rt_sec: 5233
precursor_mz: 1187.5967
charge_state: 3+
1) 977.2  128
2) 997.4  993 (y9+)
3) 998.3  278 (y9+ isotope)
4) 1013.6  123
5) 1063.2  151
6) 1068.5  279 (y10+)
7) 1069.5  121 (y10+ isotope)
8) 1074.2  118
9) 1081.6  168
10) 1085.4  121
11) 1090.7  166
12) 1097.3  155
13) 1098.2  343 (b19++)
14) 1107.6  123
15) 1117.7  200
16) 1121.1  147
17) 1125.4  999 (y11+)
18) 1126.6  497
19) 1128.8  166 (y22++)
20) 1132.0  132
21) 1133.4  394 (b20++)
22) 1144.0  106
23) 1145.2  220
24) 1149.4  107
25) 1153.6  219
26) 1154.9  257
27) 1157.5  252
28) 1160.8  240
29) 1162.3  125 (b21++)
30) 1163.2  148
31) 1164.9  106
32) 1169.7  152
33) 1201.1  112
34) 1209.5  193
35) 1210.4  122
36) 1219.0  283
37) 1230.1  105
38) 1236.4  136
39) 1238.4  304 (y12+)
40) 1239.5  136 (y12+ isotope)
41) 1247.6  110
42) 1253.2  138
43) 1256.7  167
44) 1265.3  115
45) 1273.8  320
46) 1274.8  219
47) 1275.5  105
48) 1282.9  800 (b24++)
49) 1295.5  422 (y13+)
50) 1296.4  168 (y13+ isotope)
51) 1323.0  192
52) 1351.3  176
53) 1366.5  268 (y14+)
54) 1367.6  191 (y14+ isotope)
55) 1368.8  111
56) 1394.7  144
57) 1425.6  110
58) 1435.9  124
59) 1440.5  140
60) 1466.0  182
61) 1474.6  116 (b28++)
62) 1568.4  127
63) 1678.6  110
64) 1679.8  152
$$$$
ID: ISNLKENTLYQFQVSAMNIAGLGAPSTVSECFK - high
Monoisotopic mass: 3559.7691 Da | Cleavages seen: 8 of 32 | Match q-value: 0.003 | Measured neutral mass: 3559.768 Da | Order taken from the database: I1-Q11, F12-I19, P25-V28, S29-K33

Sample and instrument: enzyme=trypsin. Fragmentation method: CID. MS2 resolution: low (0.5 m/z tolerance).